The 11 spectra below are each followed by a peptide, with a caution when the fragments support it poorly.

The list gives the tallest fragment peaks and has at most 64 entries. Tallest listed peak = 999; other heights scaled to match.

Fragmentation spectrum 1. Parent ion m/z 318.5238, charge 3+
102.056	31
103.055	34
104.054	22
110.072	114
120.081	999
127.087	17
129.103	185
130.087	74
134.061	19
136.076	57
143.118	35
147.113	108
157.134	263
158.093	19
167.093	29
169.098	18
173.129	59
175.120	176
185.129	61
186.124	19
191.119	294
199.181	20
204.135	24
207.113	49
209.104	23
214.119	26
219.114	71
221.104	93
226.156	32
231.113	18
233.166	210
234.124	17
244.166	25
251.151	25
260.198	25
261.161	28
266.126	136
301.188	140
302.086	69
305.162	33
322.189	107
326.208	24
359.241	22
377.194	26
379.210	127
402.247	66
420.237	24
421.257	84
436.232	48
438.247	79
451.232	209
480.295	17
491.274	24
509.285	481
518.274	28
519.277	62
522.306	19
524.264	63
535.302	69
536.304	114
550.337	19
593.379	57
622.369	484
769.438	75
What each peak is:
y1: 147.113
y2: 244.166
y3: 438.247
y4: 509.285
y5: 622.369
y6: 769.438
b2: 185.129
y1-H2O: 129.103
y1-NH3: 130.087
y2-H2O: 226.156
y3-H2O: 420.237
y4-H2O: 491.274
a2: 157.134
internal AF-CO: 191.119
internal AF: 219.114
internal FI-CO: 233.166
internal FI: 261.161
internal AH(+57.02): 266.126
internal IAH(+57.02): 379.210
immonium H: 110.072
immonium F: 120.081
Sequence: LAFIAH(+57.02)PK
Conf.: likely, 75%
Neutral mass: 952.550 Da

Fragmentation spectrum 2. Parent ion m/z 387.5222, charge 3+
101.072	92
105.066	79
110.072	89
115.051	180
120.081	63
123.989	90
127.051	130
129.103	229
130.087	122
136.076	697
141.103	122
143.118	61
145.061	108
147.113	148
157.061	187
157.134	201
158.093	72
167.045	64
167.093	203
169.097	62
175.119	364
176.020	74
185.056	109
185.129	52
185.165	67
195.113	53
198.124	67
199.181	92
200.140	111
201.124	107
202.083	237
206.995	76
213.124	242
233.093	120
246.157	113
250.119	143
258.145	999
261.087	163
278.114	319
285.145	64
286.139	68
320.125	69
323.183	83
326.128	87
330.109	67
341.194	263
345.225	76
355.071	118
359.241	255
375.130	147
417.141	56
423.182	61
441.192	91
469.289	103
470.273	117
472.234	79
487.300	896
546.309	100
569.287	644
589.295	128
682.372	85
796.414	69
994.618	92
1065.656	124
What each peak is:
y1: 147.113
y2: 341.194
y3: 472.234
y4: 569.287
y4++: 285.145
y5: 682.372
y6: 796.414
b2: 202.083
y1-H2O: 129.103
y1-NH3: 130.087
y2-H2O: 323.183
b2-NH3: 185.056
internal PMH(+57.02): 423.182
immonium H: 110.072
immonium Y: 136.076
Sequence: SNYNLPMH(+57.02)K
Conf.: likely, 75%
Neutral mass: 1159.545 Da

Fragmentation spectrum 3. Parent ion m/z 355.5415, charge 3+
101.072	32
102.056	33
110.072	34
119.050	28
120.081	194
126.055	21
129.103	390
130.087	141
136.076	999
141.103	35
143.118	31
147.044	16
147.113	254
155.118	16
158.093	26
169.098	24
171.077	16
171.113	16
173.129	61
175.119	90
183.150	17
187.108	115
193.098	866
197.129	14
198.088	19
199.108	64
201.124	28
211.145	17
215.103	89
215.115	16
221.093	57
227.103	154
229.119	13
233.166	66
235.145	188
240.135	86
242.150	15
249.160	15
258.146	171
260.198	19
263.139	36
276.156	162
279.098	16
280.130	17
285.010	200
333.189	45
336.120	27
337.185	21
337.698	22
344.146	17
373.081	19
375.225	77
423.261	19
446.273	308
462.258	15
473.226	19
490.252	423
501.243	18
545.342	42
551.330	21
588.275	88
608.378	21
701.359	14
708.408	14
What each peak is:
y1: 147.113
y2: 260.198
y3: 423.261
y4: 608.378
y1-H2O: 129.103
y1-NH3: 130.087
b2-H2O: 198.088
a1: 101.072
immonium Y: 136.076
Sequence: QSIQK(+57.02)YIK
Conf.: likely, 65%
Neutral mass: 1063.603 Da

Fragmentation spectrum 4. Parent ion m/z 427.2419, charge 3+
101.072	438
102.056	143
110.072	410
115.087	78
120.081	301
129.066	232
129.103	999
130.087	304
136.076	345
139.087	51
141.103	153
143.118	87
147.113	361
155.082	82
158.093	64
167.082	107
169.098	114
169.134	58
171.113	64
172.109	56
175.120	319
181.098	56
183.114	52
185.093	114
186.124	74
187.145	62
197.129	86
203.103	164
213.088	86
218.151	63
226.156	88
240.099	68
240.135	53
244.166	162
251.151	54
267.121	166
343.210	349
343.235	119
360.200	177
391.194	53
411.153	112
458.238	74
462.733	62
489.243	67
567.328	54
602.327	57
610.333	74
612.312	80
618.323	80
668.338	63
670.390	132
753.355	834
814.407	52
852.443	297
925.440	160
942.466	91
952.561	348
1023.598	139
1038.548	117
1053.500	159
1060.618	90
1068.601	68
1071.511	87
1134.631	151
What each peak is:
y1: 147.113
y3: 343.235
y7: 670.390
y9: 952.561
y10: 1023.598
b2: 129.066
b6: 610.333
y1-H2O: 129.103
y1-NH3: 130.087
y11-NH3: 1134.631
b3-NH3: 240.099
a2: 101.072
Sequence: GAQAPK(+57.02)GAQAPVK
Conf.: likely, 70%
Neutral mass: 1278.704 Da

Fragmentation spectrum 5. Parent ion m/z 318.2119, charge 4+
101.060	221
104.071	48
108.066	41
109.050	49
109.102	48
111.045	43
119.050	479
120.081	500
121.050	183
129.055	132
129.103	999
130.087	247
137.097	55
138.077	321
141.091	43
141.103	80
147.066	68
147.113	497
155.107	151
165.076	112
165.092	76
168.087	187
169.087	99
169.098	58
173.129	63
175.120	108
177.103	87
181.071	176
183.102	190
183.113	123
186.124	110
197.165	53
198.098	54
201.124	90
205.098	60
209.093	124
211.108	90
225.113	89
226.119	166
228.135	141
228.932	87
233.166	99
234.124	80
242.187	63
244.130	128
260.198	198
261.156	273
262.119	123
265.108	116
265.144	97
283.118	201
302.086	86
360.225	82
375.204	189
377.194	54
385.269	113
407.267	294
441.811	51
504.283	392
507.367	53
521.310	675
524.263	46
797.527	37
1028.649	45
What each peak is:
y1: 147.113
y2: 261.156
y3: 360.225
y9: 1028.649
b2: 242.187
b7: 797.527
y1-H2O: 129.103
y1-NH3: 130.087
y2-NH3: 244.130
b5-H2O: 507.367
Sequence: IKLGLK(+57.02)SLVNK
Conf.: unlikely, 35%
Neutral mass: 1268.818 Da

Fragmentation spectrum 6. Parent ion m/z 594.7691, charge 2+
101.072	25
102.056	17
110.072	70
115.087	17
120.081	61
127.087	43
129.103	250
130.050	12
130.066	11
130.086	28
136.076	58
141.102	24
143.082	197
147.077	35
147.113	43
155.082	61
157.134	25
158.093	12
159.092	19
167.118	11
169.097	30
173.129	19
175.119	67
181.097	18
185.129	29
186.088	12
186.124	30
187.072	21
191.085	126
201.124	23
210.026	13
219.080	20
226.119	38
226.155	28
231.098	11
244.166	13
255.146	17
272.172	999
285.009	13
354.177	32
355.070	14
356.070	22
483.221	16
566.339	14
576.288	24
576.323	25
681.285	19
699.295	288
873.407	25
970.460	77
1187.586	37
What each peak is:
y1: 175.119
y2: 272.172
y8: 873.407
y9: 970.460
b2: 219.080
y1-NH3: 158.093
y2-NH3: 255.146
a2: 191.085
internal PG-CO: 127.087
internal PG: 155.082
internal PGA: 226.119
internal ET: 231.098
internal PGAQ: 354.177
internal PGAQE: 483.221
immonium Q: 101.072
immonium E: 102.056
Sequence: SMPGAQETDPR
Conf.: possible, 50%
Neutral mass: 1187.524 Da

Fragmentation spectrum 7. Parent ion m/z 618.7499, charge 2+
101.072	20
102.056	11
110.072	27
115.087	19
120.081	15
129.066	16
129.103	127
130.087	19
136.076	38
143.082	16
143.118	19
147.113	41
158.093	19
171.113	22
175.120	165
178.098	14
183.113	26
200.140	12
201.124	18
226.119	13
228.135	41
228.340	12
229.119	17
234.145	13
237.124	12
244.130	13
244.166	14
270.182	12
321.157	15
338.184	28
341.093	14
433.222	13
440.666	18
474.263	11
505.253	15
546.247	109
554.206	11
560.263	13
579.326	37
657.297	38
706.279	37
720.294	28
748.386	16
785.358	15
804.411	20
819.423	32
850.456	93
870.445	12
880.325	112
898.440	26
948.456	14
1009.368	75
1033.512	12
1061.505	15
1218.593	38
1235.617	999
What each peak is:
y1: 175.120
y4: 546.247
y5: 706.279
y6: 880.325
y6++: 440.666
y7: 1009.368
b2: 129.066
b3: 228.135
y1-NH3: 158.093
a2: 101.072
a3: 200.140
immonium E: 102.056
Sequence: GAVEC(+71.04)C(+57.02)PNC(+57.02)R
Conf.: probable, 90%
Mods: propionamide on C5, carbamidomethylation on C6 and carbamidomethylation on C9; Formula: C46H77N17O17S3; Protein's organism: Mus musculus; Neutral mass: 1235.485 Da; Residues the ladder does not order: G1-A2, P7-C9

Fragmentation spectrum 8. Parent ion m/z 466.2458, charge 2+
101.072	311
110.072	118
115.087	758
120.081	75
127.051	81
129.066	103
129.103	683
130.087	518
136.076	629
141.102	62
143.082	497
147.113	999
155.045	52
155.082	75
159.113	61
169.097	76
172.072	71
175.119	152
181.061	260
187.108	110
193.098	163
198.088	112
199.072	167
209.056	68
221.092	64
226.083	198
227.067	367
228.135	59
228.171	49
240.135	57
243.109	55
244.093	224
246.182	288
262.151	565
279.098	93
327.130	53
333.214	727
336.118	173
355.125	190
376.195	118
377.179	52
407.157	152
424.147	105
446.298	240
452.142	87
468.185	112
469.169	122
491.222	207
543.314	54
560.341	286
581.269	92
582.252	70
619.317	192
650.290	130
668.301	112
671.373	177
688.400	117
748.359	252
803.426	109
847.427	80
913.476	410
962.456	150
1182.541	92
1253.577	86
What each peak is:
y1: 147.113
y2: 246.182
y3: 333.214
y4: 446.298
y5: 560.341
y6: 688.400
y7: 803.426
b2: 244.093
y1-H2O: 129.103
y1-NH3: 130.087
y2-H2O: 228.171
y5-NH3: 543.314
y6-NH3: 671.373
b2-H2O: 226.083
b2-NH3: 227.067
b3-NH3: 355.125
b4-H2O: 468.185
b4-NH3: 469.169
b5-H2O: 581.269
b5-NH3: 582.252
b6-H2O: 668.301
a1: 101.072
internal SV-CO: 159.113
internal SV-H2O: 169.097
internal SV: 187.108
internal NL: 228.135
internal QN: 243.109
Sequence: QDQNLSVK
Conf.: confident, 99%
Mods: none; Formula: C38H66N12O15; Protein's organism: Mus musculus; Neutral mass: 930.477 Da; Residues the ladder does not order: none

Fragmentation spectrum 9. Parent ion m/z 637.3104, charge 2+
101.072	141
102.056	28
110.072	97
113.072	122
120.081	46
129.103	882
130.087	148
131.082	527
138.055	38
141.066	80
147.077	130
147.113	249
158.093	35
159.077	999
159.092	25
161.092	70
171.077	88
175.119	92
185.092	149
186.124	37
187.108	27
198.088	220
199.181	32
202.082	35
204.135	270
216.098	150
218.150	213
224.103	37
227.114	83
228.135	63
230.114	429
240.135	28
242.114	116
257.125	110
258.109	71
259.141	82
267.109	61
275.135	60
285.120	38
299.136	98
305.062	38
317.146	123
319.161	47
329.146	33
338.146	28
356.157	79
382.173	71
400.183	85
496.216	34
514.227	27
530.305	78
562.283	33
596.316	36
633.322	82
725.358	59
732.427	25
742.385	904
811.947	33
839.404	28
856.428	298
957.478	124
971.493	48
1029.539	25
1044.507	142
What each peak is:
y2: 147.077
y3: 275.135
y5: 530.305
y7: 742.385
y8: 856.428
y9: 957.478
y10: 1044.507
b2: 159.077
b3: 230.114
b4: 317.146
y3-H2O: 257.125
y3-NH3: 258.109
y7-NH3: 725.358
y8-NH3: 839.404
b2-H2O: 141.066
b4-H2O: 299.136
b5-H2O: 400.183
b6-H2O: 514.227
a2: 131.082
internal TN-H2O: 198.088
internal TN: 216.098
internal VQ: 228.135
internal PDRVQ: 596.316
immonium Q: 101.072
Sequence: SAASTNPDRVQGA
Conf.: confident, 99%
Mods: none; Formula: C50H84N18O21; Protein's organism: Mus musculus; Neutral mass: 1272.606 Da; Residues the ladder does not order: S1-A2, P7-D8, R9-V10, G12-A13

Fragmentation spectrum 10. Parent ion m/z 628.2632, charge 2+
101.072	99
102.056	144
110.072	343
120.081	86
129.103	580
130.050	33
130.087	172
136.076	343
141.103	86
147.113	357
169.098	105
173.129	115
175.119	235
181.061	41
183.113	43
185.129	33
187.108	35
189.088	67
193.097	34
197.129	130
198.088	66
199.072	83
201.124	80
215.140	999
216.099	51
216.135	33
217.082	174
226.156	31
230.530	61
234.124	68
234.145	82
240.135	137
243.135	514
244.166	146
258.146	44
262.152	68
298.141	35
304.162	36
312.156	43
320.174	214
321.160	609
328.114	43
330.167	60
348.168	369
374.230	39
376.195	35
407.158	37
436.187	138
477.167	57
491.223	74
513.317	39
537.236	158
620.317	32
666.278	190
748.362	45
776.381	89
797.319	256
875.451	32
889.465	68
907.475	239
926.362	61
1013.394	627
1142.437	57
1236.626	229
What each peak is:
y1: 147.113
y2: 321.160
y3: 436.187
y4: 537.236
y5: 666.278
y6: 797.319
y7: 926.362
y8: 1013.394
y9: 1142.437
b2: 243.135
b3: 330.167
y1-H2O: 129.103
y1-NH3: 130.087
b3-H2O: 312.156
a2: 215.140
internal ES-CO: 189.088
internal ES-H2O: 199.072
internal ES: 217.082
internal ESEM: 477.167
immonium E: 102.056
Sequence: LESEMETDC(+71.04)K
Conf.: probable, 90%
Mods: propionamide on C9; Formula: C49H82N12O22S2; Protein's organism: Mus musculus; Neutral mass: 1254.512 Da; Residues the ladder does not order: none

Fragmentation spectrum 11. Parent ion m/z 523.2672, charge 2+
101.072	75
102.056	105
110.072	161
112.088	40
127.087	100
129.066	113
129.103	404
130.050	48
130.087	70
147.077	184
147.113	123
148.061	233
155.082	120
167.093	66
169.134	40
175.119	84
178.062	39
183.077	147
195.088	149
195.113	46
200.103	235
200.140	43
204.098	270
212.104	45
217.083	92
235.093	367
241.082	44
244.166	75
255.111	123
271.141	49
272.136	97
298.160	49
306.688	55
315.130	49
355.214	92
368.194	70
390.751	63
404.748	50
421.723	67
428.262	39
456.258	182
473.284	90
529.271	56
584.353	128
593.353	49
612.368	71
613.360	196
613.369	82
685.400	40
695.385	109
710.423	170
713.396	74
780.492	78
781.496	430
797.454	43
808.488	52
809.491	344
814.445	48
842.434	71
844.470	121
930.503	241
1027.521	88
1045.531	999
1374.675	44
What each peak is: no ion series assigned
Sequence: unknown
Neutral mass: 1044.520 Da

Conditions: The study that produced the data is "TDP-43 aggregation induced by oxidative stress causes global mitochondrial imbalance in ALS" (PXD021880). The sample originates from Mus musculus. Cleavage enzyme: trypsin. Acquisition instrument: Q Exactive HF. The peak lists were processed by MaxQuant, which moves fragments of known charge to their 1+ m/z.